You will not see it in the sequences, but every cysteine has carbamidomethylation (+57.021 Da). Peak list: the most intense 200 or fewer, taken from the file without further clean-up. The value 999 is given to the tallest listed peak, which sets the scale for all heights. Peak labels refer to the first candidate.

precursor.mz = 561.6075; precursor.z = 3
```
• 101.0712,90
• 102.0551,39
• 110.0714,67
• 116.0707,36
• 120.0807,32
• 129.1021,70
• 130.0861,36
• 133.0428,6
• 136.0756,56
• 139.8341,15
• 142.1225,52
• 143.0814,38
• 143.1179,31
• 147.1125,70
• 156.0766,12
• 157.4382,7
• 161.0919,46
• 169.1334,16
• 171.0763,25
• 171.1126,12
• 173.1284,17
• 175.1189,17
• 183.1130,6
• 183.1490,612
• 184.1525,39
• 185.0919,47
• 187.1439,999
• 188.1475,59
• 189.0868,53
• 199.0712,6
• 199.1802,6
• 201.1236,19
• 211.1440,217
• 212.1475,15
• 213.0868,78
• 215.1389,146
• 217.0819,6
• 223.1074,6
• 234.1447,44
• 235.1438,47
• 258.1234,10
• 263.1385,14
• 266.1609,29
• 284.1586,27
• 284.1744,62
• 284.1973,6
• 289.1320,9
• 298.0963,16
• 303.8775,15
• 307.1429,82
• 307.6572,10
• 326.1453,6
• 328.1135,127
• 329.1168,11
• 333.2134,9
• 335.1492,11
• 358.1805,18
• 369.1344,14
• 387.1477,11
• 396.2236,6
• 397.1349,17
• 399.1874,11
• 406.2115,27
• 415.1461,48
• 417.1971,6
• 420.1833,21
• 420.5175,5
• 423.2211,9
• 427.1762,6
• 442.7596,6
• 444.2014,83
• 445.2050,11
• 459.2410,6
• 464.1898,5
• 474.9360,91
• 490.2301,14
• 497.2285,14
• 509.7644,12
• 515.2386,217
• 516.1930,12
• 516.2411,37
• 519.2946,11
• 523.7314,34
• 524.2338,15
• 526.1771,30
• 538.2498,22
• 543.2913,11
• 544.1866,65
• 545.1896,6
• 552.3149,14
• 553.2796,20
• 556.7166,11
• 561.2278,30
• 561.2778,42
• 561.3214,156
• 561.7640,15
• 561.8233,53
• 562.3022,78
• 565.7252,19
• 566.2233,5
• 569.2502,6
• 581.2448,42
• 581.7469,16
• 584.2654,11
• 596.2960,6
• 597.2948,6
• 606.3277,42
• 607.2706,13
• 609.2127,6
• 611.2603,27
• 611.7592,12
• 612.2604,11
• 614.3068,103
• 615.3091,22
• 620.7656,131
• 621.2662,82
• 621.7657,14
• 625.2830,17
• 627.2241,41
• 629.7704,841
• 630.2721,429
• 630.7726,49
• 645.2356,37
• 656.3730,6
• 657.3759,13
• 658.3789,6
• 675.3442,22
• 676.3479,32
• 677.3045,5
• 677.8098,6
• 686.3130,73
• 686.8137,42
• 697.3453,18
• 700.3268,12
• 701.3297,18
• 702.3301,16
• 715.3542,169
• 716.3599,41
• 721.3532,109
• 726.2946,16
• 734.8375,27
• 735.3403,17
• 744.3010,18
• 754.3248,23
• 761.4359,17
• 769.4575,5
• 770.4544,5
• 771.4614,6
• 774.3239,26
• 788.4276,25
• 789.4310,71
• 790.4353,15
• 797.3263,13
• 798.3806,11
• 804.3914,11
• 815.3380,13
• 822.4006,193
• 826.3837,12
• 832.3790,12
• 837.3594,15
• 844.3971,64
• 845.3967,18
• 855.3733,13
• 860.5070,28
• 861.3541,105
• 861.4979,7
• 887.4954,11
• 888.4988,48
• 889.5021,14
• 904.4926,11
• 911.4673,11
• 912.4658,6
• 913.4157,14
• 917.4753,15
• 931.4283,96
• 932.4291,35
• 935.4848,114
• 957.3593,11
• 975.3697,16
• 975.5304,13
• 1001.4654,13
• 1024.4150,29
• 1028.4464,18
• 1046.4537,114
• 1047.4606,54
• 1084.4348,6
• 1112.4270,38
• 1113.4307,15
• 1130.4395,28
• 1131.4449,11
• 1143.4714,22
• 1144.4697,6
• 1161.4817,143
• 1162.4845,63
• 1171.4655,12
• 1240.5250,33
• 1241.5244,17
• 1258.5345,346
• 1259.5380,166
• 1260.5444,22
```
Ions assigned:
a2 187.1439
y11++ 629.7704
int. IP-CO 183.1490
y11++ 13C 630.2721
y11 1258.5345
int. IP 211.1440
y4 515.2386
y6 715.3542
y11 13C 1259.5380
b2 215.1389
y10 1161.4817
y11-H2O++ 620.7656
int. PDD 328.1135
y9 1046.4537
y5 614.3068
y8 931.4283
y3 444.2014
y11-H2O++ 13C 621.2662
int. PD 213.0868
y12++ 686.3130
y1 147.1125
y1-H2O 129.1021
Imm-H 110.0714
int. PDDSE 544.1866
y7 844.3971
y10 13C 1162.4845
y2 284.1744
a2 13C 188.1475
y9 13C 1047.4606
int. SE-CO 189.0868
y11++ 13C2 630.7726
int. PDDS 415.1461
int. PD-CO 185.0919
y10++ 581.2448
y12++ 13C 686.8137
y6 13C 716.3599
int. IP-CO 13C 184.1525
Imm-E 102.0551
int. PDDSET 645.2356
y4 13C 516.2411
y1-NH3 130.0861
y8 13C 932.4291
y9++ 523.7314
y11-H2O 1240.5250
int. VA-CO 143.1179
y2-H2O 266.1609
y13++ 734.8375
y11 13C2 1260.5444
y10-H2O 1143.4714
y5 13C 615.3091
int. PLPDD 538.2498
int. TV 201.1236
y9-H2O 1028.4464
y6-H2O 697.3453
y7 13C 845.3967
y6++ 358.1805
int. PLPDDS 625.2830
y13++ 13C 735.3403
int. TV-CO 173.1284
y11-H2O 13C 1241.5244
y10++ 13C 581.7469
int. CH 298.0963
y9++ 13C 524.2338
int. IP 13C 212.1475
int. ACH 369.1344
y8-H2O 913.4157
y13+++ 490.2301
y4-H2O 497.2285
y11-H2O++ 13C2 621.7657
int. VA 171.1126
y7-H2O 826.3837
int. PDD 13C 329.1168
y3 13C 445.2050
y5++ 307.6572
y4++ 258.1234
int. PLPD 423.2211
int. PDDSE 13C 545.1896
int. SETV 417.1971
y10-H2O 13C 1144.4697
int. SE 217.0819
int. TV-H2O 183.1130
Imm-C(cam) 133.0428
a3 284.1973
y3-NH3 427.1762
y12-H2O++ 13C 677.8098
int. SE-H2O 199.0712
y12-H2O++ 677.3045
Proposed sequence: TIPLPDDSETVACHK
Assignment confidence: 99%
Runners-up: none close
Elemental formula: C71H115N19O26S; Calculated monoisotopic mass: 1681.7981 Da; Error: +1.5 ppm; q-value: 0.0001; Source protein: Cardiomyopathy-associated protein 5 (CMYA5, Q8N3K9); Position in protein: 2988-3002; Organism: Homo sapiens; Residues the ladder does not order: T1-I2

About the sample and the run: Origin (species): Homo sapiens. The sample: material: right atrium biopsy; clinical group: mitral valve regurgitation; fraction: 8. Peptides were produced with trypsin as the protease. Setup: Q Exactive, HCD.